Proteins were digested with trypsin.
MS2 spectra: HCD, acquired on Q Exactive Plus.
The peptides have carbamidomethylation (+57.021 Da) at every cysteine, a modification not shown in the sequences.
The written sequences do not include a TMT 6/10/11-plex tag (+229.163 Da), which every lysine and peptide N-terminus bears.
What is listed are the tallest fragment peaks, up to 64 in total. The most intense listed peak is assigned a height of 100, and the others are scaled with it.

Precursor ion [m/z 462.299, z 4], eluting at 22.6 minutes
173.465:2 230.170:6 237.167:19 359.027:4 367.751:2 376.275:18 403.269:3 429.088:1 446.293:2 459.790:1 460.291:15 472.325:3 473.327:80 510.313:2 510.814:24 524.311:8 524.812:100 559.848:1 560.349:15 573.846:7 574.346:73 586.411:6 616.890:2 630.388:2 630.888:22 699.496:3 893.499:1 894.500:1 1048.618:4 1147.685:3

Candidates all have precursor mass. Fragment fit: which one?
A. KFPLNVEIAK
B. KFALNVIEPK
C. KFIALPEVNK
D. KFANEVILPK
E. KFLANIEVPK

D, peptide KFANEVILPK. The number of matched b and y ions is 3 for A, 6 for B, 3 for C, 13 for D and 5 for E.

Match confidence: 0.99
What each peak is: 524.812 b5 2+; 473.327 y2; 574.346 b6 2+; 630.888 b7 2+; 237.167 y2 2+; 376.275 y1; 460.291 b4 2+; 586.411 y3; 230.170 cleaved tag; 1048.618 b5; 403.269 b3 2+; 1147.685 b6; 699.496 y4; 367.751 b2 2+